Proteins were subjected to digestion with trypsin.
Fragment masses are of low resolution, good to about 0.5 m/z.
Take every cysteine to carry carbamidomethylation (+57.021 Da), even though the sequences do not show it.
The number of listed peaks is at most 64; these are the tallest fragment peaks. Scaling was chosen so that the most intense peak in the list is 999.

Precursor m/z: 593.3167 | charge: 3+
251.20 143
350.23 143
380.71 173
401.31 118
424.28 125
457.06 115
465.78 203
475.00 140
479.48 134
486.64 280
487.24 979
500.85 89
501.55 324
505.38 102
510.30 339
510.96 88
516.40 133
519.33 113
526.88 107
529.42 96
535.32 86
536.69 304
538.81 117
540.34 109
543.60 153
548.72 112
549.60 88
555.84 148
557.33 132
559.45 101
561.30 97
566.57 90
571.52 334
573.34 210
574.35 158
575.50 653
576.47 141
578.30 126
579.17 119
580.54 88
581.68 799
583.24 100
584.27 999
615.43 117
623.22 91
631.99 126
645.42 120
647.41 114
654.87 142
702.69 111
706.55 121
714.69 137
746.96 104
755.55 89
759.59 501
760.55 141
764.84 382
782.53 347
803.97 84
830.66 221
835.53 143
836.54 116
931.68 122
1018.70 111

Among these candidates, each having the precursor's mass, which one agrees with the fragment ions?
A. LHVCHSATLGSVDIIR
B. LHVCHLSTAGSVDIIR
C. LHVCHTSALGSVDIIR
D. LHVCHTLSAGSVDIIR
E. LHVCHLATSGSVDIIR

It's B: LHVCHLSTAGSVDIIR. Matched b and y ions stand at 16 for A, 21 for B, 16 for C, 17 for D and 17 for E.

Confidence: very high, 99%
Identified fragments:
| m/z | ion |
|---|---|
| 251.20 | b2 |
| 350.23 | b3 |
| 401.31 | y3 |
| 475.00 | b8++ |
| 516.40 | y4 |
| 538.81 | b10++ |
| 566.57 | y11++ |
| 615.43 | y5 |
| 631.99 | b12++ |
| 647.41 | b5 |
| 702.69 | y6 |
| 759.59 | y7 |
| 764.84 | y14++ |
| 830.66 | y8 |
| 931.68 | y9 |
| 1018.70 | y10 |